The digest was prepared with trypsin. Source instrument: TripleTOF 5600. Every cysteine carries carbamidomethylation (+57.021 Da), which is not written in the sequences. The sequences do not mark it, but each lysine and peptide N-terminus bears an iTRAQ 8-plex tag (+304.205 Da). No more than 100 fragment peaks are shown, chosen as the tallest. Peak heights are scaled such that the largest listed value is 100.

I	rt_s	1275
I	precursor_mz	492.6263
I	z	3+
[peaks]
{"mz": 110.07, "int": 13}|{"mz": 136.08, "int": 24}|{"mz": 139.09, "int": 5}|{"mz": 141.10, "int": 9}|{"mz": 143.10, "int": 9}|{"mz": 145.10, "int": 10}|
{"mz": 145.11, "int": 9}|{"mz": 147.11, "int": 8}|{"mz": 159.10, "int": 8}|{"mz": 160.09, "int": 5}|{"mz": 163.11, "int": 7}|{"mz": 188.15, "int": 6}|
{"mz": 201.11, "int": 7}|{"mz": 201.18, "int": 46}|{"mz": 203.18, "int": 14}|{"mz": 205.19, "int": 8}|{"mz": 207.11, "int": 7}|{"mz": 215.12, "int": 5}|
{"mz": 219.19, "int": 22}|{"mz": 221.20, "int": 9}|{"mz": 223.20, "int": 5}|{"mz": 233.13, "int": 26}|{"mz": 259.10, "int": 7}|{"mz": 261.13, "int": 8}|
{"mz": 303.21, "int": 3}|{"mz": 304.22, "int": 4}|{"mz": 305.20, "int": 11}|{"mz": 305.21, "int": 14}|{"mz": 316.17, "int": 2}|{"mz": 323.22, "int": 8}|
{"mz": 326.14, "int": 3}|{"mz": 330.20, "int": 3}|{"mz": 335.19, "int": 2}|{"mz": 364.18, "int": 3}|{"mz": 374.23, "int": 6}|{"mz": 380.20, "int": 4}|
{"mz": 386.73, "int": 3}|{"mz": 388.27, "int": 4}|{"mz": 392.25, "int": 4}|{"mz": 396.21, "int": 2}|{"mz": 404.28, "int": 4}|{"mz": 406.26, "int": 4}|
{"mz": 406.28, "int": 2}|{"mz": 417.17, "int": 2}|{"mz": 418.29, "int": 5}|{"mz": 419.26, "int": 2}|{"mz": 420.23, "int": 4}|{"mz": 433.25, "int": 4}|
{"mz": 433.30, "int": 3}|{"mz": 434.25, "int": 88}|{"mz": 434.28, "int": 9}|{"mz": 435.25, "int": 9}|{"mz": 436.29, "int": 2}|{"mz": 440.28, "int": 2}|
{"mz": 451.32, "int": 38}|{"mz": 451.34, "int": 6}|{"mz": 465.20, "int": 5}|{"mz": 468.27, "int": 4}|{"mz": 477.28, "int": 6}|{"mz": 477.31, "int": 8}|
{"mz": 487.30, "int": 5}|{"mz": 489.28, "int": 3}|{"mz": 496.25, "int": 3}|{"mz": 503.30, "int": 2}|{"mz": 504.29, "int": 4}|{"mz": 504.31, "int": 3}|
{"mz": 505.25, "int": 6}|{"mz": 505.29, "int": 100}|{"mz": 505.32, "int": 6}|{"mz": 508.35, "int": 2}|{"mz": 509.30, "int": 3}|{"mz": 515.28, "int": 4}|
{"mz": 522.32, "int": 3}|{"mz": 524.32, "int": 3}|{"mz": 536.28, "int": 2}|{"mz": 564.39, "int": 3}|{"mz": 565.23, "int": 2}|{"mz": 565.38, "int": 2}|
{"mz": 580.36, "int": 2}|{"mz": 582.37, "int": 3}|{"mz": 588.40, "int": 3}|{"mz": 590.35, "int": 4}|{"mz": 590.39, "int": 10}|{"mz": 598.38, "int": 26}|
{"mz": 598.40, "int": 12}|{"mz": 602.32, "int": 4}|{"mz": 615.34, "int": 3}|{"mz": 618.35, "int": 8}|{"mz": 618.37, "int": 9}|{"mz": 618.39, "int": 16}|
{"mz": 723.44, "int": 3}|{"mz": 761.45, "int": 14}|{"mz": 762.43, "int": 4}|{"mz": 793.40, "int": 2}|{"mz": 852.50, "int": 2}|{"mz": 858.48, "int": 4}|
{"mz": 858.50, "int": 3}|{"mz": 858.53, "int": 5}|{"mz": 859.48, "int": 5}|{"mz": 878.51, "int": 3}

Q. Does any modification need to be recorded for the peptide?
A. No reportable modification.

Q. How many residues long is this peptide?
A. The peptide is 7 residues long.

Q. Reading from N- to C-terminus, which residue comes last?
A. Lysine (K)

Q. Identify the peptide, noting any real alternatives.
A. EAIPYFK - strong, 95%

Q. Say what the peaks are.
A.
136.08 → imm. Y
305.21 → intact tag
406.26 → a1
434.25 → b1
434.28 → y1-NH3
451.32 → y1
477.31 → a2
505.29 → b2
590.39 → a3
598.38 → y2
618.37 → b3
761.45 → y3
858.50 → y4
878.51 → b5